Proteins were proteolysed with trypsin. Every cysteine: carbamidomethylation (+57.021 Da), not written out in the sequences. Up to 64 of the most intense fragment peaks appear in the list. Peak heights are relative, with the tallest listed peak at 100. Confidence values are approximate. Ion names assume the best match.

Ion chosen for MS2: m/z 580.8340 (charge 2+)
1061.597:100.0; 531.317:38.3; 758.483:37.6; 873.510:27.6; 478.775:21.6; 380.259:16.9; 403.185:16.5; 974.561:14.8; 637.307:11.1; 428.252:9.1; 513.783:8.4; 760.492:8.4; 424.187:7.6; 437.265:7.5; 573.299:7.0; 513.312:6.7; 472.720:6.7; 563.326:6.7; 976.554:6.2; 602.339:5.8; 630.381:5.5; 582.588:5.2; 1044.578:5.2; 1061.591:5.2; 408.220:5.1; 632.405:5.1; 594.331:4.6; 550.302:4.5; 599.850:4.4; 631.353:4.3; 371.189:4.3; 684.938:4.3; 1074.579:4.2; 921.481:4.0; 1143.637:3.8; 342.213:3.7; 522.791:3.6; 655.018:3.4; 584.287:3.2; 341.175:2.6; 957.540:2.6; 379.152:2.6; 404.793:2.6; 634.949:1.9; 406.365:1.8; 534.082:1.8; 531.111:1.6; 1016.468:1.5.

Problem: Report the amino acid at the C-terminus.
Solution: Arginine, R.

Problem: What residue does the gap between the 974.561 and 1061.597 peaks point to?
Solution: The gap amounts to 87.036; the matching residue is serine (S) at residue mass 87.032.

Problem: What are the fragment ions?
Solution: 531.317 y5; 630.381 y6 +V; 758.483 y7 +K; 873.510 y8 +D; 437.265 y8++; 974.561 y9 +T; 1061.597 y10 +S; 403.185 b4; 513.312 y5-H2O; 428.252 y8-H2O++; 957.540 y9-NH3; 478.775 y9-H2O++; 1044.578 y10-NH3; 522.791 y10-NH3++

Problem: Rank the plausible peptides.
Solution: {"VSTDKVASVVR": "confident"}

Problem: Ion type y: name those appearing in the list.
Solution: y5, y6, y7, y8, y9 and y10.

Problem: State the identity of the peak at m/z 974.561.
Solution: Ion: y9. m/z: 974.561. Corresponds to the last 9 residues (TDKVASVVR), charge 1+.

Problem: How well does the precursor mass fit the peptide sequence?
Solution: Calculated m/z: 580.8353; error: -2.3 ppm.